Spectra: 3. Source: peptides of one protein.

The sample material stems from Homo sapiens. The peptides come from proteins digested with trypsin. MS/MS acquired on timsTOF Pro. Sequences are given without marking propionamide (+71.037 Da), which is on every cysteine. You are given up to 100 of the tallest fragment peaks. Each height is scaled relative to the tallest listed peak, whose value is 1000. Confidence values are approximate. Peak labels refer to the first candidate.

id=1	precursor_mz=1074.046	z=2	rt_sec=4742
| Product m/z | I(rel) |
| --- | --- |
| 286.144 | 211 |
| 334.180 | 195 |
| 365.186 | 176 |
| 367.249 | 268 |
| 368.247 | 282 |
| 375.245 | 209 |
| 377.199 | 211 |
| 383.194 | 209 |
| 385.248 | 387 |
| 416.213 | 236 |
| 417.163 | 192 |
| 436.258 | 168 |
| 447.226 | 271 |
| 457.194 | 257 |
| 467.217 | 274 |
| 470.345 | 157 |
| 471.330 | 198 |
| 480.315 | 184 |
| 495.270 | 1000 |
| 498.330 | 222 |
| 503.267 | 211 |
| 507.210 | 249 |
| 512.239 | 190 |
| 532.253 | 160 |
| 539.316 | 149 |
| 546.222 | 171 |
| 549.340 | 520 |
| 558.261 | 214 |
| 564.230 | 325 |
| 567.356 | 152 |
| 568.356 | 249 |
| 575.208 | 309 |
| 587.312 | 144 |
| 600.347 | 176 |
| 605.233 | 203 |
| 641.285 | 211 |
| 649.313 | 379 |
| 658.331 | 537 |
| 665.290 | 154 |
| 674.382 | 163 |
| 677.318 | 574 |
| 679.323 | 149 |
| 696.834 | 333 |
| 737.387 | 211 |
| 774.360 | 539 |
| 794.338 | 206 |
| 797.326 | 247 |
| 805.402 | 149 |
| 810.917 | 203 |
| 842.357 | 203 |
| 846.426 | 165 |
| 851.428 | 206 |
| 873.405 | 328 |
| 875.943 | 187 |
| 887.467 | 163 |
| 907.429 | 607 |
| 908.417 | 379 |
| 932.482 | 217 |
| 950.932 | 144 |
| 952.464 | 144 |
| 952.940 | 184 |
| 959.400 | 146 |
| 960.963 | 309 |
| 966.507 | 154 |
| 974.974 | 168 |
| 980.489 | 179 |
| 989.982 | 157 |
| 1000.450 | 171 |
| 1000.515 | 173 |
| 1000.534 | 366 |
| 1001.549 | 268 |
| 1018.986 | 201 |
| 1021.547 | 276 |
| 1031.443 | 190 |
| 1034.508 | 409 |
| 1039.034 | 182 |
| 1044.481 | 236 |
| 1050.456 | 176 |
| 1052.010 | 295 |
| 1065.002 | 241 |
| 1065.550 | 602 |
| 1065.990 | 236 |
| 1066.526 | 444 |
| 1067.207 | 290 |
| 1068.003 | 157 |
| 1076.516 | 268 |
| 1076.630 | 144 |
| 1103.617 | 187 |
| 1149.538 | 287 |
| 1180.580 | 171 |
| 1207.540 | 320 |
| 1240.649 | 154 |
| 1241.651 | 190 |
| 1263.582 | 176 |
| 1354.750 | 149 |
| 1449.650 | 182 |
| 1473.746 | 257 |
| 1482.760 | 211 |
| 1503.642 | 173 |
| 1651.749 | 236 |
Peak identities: 907.429 [y7], 1065.550 [p-NH3^2], 385.248 [b4], 873.405 [y14-NH3^2], 1207.540 [y9], 960.963 [y16^2], 1044.481 [y8], 498.330 [b5], 377.199 [y3], 794.338 [y6], 1241.651 [b11 iso1], 1103.617 [b10], 480.315 [b5-H2O], 1449.650 [y11], 665.290 [y5], 1240.649 [b11], 567.356 [b6-H2O], 952.464 [y16-NH3^2]
Top candidate: LLSALSIQNYHLECNETK (prob. 99%)

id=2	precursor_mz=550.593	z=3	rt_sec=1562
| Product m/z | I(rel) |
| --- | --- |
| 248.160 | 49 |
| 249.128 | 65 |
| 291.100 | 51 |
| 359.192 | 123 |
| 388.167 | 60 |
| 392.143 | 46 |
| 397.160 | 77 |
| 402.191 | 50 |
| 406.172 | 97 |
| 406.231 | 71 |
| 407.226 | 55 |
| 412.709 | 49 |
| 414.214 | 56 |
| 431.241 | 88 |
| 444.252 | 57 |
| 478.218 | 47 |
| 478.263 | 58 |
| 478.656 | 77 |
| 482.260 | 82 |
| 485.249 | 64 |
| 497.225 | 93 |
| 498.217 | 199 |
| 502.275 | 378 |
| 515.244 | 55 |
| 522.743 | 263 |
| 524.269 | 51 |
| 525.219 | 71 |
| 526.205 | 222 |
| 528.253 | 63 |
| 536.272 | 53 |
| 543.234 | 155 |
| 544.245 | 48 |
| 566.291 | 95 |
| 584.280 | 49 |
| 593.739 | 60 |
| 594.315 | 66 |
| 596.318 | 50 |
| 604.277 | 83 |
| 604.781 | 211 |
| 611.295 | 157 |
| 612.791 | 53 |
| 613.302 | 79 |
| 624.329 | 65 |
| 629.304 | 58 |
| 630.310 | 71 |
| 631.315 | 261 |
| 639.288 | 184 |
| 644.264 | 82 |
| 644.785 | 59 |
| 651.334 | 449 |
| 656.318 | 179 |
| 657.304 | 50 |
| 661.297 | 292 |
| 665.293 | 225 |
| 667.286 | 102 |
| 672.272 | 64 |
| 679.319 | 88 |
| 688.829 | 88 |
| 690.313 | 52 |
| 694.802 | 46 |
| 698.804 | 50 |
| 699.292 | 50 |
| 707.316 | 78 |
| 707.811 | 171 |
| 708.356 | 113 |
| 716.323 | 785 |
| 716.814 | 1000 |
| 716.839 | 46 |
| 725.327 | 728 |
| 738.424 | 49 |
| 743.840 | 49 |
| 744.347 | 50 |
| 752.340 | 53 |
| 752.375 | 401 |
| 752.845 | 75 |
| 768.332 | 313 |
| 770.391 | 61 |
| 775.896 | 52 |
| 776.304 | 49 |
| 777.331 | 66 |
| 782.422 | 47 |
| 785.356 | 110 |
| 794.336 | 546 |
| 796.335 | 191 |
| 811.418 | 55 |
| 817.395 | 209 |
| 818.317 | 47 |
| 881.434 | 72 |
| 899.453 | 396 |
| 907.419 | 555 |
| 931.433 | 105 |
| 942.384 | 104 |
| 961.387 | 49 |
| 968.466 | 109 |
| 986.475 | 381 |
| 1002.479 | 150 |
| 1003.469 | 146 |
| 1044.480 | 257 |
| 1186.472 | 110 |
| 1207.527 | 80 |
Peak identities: 716.814 [y11-NH3^2], 716.323 [y11-H2O^2], 725.327 [y11^2], 907.419 [y7], 794.336 [y6], 661.297 [y10^2], 522.743 [y8^2], 1044.480 [y8], 665.293 [y5], 543.234 [int QNYH], 359.192 [y3-H2O], 406.172 [int QNY], 604.277 [y9^2], 528.253 [int NYHL], 414.214 [int YHL], 248.160 [y2]
Top candidate: SIQNYHLECNETK (prob. 99%)

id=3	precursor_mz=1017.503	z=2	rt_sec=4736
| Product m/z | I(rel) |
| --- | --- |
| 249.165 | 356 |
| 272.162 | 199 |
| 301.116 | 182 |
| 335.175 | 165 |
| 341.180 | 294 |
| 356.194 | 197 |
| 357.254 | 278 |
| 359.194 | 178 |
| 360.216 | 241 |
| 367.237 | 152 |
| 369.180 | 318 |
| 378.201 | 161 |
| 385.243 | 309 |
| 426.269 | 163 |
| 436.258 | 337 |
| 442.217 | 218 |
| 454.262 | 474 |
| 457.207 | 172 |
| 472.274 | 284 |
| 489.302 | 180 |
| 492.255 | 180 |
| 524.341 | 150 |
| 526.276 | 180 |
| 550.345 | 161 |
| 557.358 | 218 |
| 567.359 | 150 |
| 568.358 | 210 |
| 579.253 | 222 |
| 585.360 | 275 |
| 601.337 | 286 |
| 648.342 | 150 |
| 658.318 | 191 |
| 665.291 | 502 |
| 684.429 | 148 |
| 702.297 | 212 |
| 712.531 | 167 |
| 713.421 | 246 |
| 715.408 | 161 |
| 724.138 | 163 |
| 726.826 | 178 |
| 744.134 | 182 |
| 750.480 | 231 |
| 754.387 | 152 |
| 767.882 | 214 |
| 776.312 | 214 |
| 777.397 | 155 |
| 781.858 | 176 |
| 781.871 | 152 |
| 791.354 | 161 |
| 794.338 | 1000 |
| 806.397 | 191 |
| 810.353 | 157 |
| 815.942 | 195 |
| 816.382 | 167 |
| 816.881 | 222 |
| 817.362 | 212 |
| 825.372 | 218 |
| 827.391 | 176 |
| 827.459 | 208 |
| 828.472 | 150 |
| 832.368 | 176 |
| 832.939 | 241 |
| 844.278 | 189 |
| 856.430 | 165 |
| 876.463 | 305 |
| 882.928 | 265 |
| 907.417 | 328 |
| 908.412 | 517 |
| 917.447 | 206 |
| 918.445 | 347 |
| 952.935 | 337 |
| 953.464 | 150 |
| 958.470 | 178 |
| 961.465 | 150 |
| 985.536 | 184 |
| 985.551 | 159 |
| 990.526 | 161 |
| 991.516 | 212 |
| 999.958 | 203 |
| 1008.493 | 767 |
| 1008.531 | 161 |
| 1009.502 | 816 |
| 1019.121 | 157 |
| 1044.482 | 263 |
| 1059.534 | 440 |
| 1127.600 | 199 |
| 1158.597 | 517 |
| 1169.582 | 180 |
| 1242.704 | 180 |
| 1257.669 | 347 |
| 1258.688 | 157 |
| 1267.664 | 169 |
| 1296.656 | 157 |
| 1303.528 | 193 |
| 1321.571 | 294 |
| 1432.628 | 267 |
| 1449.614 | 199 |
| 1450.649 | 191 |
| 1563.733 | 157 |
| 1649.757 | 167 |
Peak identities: 794.338 [y6], 1008.493 [p-H2O^2], 665.291 [y5], 454.262 [b5-H2O], 907.417 [y7], 385.243 [b4], 1321.571 [y10], 472.274 [b5], 585.360 [b6], 1432.628 [y11-NH3], 1044.482 [y8], 713.421 [b7], 816.881 [y13-NH3^2], 825.372 [y13^2], 776.312 [y6-H2O], 827.459 [b8], 917.447 [y15^2], 272.162 [b3], 1127.600 [b10], 1449.614 [y11], 356.194 [int IQN], 359.194 [y3-H2O], 816.382 [y13-H2O^2], 1649.757 [y13], 990.526 [b9], 367.237 [b4-H2O], 781.871 [y12^2], 567.359 [b6-H2O]
Top candidate: LSALSIQNYHLECNETK (prob. 99%)

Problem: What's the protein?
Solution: Spectrin beta chain, non-erythrocytic 1 (SPTBN1, Q01082).